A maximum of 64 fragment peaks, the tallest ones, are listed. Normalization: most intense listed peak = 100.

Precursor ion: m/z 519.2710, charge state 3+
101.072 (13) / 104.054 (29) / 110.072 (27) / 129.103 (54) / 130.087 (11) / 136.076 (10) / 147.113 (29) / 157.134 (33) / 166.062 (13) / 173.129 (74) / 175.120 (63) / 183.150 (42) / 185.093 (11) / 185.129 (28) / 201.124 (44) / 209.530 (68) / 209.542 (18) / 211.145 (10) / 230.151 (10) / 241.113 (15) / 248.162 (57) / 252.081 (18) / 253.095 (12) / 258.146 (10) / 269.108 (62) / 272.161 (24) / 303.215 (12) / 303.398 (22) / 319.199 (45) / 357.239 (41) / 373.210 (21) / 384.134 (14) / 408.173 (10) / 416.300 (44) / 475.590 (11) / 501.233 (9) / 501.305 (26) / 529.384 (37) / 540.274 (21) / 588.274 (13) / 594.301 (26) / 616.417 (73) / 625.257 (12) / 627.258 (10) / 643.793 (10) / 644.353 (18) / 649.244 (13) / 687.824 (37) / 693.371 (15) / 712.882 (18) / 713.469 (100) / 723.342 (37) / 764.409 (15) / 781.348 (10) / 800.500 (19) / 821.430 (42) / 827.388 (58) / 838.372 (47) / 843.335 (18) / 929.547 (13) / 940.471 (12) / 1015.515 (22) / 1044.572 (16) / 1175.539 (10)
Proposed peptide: MHDKDESPSLLKR (0.99)
Modifications: none
Bond coverage: 12 of 12
Source protein: Isoform B of Electrogenic aspartate/glutamate antiporter Aralar, mitochondrial (Aralar, Q9VA73-3)
Position in protein: 1-13
Protein's organism: Drosophila melanogaster
Order not fixed by the main ion series: none
Peak labels:
| m/z | ion |
|---|---|
| 104.054 | immonium M |
| 110.072 | immonium H |
| 175.120 | y1 |
| 241.113 | a2 |
| 269.108 | b2 |
| 303.215 | y2 |
| 357.239 | y6++ |
| 384.134 | b3 |
| 416.300 | y3 |
| 475.590 | y12+++ |
| 529.384 | y4 |
| 616.417 | y5 |
| 627.258 | b5 |
| 644.353 | y11++ |
| 712.882 | y12++ |
| 713.469 | y6 |
| 800.500 | y7 |
| 843.335 | b7 |
| 929.547 | y8 |
| 1044.572 | y9 |

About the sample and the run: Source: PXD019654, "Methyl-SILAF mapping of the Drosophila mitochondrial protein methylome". Sample origin: Drosophila melanogaster. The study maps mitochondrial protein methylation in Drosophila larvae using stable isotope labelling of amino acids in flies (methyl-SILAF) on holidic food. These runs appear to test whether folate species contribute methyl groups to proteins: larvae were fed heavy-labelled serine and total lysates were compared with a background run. The sample was digested using trypsin. How were the ions fragmented? By HCD.